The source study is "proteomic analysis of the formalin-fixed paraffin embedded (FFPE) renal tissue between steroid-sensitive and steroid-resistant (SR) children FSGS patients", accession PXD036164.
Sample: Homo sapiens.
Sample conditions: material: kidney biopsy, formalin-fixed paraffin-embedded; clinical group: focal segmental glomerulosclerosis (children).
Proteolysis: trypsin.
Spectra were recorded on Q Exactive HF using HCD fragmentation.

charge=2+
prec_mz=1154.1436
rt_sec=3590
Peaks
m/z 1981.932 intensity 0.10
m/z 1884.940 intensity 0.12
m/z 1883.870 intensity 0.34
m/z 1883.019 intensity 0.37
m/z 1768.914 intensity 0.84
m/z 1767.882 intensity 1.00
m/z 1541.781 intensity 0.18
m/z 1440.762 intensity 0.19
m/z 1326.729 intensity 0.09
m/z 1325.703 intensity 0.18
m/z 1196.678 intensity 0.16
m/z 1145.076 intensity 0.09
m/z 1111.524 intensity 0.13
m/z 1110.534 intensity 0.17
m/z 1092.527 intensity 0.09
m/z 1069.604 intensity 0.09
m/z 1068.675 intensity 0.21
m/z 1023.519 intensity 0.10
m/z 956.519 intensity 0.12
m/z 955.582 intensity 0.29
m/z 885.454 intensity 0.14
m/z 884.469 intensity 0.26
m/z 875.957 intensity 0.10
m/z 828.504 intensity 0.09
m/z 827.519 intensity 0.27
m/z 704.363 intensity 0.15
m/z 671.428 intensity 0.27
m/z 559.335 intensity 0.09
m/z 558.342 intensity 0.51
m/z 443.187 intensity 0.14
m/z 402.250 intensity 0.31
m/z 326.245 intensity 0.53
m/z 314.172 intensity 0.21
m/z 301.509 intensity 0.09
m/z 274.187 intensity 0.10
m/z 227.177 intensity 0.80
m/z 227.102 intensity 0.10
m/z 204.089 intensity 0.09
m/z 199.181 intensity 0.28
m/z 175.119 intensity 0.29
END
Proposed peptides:
- LLVVDPETDEQLQK(fo)LGVQVR	probable
Modified residues: formylation on K14 | Calculated mass: 2306.2482 Da | Precursor error: +10.6 ppm | Explained intensity: 48% | Bond coverage: 12 of 19 | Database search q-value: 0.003 | Source protein: Na(+)/H(+) exchange regulatory cofactor NHE-RF1 (NHERF1, O14745) | Residues the ladder does not order: V4-D5, P6-T8, D9-Q11, G16-V17
Explained peaks: 175.119 y1; 199.181 a2; 227.177 b2; 274.187 y2; 314.172 internal VVD; 326.245 b3; 402.250 y3; 558.342 y5; 671.428 y6; 827.519 y7; 875.957 y15-NH3++; 884.469 y15++; 955.582 y8; 1068.675 y9; 1440.762 y12